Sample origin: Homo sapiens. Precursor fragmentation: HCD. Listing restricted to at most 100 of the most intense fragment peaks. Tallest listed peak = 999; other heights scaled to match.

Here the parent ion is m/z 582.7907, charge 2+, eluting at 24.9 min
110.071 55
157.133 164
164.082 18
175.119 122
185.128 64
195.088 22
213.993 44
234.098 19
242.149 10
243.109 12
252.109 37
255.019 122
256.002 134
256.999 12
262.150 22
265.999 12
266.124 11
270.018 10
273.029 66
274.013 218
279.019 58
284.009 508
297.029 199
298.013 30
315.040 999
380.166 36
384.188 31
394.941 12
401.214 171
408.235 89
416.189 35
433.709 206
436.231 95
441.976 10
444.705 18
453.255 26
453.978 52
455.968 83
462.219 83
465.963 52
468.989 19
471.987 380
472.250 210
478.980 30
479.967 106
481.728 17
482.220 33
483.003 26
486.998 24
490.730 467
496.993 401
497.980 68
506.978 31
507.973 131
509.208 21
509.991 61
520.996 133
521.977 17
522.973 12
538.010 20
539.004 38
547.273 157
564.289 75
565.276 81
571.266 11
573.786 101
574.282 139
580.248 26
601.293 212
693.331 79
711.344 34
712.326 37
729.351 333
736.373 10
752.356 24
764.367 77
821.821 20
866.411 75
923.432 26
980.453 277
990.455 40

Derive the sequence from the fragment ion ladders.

The 2+ precursor ion, m/z 582.7907, has neutral mass 1163.567 Da.

y series, read from the C-terminus, beginning at water plus a proton (19.018):
y1 175.119: +156.101 = R
y3 401.214: +226.095 = possibly E + P
y4 472.250: +71.036 = A
y5 601.293: +129.043 = E
y6 729.351: +128.058 = Q
y7 866.411: +137.060 = H
y8 923.432: +57.021 = G
y9 980.453: +57.021 = G
How far from the last y ion to MH+? 184.12 = possibly A + L/I

b ladder, read from the N-terminal end, beginning with a proton (1.007):
b2 185.128: +184.121 = possibly A + L/I
b3 242.149: +57.021 = G
b5 436.231: +194.082 = possibly G + H
b6 564.289: +128.058 = Q
b7 693.331: +129.042 = E
b8 764.367: +71.036 = A
b10 990.455: +226.088 = possibly E + P
Last b ion to MH+ minus water: 156.11 = R

Reading, N- to C-terminus: <184.121>GGHQEA<226.088>R (unresolved stretches are given as masses).

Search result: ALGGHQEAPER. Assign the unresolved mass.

AL weighs 184.121, for the gap of 184.121.
PE weighs 226.095, for the gap of 226.088.
The whole peptide comes to 1163.568 Da, against 1163.567 measured.

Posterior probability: 99%
Matched peaks:
y9^2	490.730
y6	729.351
y9	980.453
y5	601.293
y4	472.250
y7^2	433.709
y3	401.214
a2	157.133
y10^2	547.273
parent-NH3^2	574.282
y1	175.119
parent-H2O^2	573.786
b5	436.231
a5	408.235
y8^2	462.219
b7	693.331
b8	764.367
b6	564.289
y7	866.411
b2	185.128
imm. H	110.071
b10	990.455
y6-NH3	712.326
internal-GGH	252.109
internal-GGHQ	380.166
y6-H2O	711.344
y9-NH3^2	482.220
y3-NH3	384.188
y8	923.432
internal-GH	195.088
y9-H2O^2	481.728
internal-HQ	266.124
a8	736.373
b3	242.149